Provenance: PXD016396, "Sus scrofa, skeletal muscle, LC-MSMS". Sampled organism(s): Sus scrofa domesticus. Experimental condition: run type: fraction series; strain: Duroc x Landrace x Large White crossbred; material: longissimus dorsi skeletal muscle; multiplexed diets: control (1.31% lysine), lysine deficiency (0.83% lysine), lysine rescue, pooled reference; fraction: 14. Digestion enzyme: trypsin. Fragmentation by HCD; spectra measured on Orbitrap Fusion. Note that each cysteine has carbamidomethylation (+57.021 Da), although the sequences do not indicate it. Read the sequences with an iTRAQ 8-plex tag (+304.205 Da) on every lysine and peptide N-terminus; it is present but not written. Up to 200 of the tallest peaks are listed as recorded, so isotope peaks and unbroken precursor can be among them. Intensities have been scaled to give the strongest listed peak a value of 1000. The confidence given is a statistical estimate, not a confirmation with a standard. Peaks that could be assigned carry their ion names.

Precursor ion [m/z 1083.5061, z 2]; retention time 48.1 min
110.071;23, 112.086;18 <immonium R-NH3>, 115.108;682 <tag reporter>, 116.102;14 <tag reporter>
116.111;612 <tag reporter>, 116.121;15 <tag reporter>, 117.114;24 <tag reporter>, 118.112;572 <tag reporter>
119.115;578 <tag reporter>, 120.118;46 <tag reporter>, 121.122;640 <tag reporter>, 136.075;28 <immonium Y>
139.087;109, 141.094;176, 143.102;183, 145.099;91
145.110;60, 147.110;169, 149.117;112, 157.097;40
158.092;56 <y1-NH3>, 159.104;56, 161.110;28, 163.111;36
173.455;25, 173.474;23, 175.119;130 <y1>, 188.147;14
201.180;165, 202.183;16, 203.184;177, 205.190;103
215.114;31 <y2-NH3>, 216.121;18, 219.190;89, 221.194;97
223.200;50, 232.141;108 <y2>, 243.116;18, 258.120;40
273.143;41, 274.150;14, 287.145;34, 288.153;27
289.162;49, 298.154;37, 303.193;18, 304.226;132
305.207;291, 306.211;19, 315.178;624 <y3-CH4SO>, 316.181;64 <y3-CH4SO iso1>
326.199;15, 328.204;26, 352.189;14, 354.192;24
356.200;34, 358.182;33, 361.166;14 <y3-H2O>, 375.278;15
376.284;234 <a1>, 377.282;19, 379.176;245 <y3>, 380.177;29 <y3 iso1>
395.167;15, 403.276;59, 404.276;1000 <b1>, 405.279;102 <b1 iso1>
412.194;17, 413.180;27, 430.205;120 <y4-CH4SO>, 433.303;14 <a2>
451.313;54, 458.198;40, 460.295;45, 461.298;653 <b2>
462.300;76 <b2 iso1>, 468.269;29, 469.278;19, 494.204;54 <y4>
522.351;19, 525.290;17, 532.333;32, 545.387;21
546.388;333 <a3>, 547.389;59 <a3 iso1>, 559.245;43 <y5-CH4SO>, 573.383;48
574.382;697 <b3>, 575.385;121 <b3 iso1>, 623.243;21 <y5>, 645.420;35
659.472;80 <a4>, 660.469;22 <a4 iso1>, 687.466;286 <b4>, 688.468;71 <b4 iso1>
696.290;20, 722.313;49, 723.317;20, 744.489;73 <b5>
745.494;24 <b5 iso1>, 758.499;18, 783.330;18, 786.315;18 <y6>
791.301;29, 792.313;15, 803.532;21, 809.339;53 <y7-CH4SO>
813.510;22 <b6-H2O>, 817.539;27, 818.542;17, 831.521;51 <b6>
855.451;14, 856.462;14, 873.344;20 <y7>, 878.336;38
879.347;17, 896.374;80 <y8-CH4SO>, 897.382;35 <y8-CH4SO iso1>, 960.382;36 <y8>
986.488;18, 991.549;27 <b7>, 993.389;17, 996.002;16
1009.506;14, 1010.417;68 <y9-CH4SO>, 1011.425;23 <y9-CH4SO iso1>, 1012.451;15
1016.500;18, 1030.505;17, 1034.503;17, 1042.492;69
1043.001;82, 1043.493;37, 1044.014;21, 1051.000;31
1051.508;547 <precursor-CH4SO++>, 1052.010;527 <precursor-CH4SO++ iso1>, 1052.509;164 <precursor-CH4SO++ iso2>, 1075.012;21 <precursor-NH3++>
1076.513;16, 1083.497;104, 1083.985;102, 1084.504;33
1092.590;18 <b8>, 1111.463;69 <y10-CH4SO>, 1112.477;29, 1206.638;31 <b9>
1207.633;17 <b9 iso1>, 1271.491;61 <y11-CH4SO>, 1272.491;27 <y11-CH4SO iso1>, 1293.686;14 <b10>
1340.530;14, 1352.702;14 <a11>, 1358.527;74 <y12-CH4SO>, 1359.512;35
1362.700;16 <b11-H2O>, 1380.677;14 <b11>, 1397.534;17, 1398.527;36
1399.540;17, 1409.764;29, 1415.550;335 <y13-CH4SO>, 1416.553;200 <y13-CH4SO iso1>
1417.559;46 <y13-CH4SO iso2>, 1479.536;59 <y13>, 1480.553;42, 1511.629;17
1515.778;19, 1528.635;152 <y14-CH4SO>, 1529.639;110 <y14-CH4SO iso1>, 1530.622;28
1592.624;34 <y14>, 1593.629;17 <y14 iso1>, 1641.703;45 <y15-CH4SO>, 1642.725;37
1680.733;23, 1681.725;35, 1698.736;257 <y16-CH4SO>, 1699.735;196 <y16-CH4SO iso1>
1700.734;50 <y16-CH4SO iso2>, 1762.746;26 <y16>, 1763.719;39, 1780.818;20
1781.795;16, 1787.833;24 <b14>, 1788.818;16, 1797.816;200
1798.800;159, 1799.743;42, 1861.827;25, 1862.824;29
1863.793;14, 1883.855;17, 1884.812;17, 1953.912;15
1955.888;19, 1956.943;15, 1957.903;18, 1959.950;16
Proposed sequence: VGLIGSCTNSSYEDM[Oxidation]GR
Match probability: 0.99
Chemical formula: C81[13C]7H144N25[15N]O33S2
Mass error: -2.7 ppm
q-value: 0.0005